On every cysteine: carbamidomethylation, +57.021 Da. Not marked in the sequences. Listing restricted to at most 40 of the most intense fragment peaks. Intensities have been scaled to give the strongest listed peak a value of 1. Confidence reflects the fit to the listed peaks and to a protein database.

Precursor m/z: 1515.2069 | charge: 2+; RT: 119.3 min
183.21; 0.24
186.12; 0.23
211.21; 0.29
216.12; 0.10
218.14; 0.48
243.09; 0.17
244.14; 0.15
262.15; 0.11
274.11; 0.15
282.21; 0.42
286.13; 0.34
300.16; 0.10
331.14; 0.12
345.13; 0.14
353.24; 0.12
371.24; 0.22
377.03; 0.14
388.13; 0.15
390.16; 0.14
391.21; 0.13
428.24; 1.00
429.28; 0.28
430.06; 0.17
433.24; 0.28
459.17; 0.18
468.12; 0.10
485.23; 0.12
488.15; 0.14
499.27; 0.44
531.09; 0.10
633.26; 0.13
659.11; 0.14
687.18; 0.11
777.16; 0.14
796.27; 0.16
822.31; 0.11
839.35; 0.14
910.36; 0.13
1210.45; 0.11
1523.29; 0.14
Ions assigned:
218.14,y2
331.14,y3
428.24,y4
499.27,y5
286.13,b3
433.24,b4
839.35,b7
910.36,b8
1210.45,b11
531.09,b5-17
822.31,b7-17
429.28,y4+i
Hits:
- [Carbamyl]-GANFDKYAGQDIVSNASCTTNCLAPLAK - 0.30
Precursor neutral mass: 3028.399 Da

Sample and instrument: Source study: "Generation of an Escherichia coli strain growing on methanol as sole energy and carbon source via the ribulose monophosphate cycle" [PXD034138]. In terms of species, the sample is from Escherichia coli. Experimental condition: material: cells. Digestion protease: trypsin. Measured on Orbitrap Fusion Lumos. Fragments were measured at unit resolution, so match them within 0.5 m/z.